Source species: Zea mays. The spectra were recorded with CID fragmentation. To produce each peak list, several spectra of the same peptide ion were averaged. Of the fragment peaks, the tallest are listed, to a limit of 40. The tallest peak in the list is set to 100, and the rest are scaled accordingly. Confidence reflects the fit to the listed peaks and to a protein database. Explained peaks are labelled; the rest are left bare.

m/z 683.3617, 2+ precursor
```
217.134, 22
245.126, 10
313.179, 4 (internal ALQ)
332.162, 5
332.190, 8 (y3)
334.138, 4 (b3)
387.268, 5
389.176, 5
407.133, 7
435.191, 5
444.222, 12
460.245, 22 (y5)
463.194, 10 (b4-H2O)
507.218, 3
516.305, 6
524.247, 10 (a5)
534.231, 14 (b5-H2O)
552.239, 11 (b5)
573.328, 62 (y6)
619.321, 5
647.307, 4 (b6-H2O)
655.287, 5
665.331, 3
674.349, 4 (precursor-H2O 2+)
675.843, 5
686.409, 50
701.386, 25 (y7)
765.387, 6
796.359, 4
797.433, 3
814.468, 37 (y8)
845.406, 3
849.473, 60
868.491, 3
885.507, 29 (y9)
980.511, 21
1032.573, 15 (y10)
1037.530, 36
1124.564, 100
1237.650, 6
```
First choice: EGFFALQLGAGQK
Certainty: 0.99
Modified residues: none | Formula: C63H96N16O18 | Intensity explained: 40% | Residues the ladder does not order: E1-F3, G9-A10, G11-K13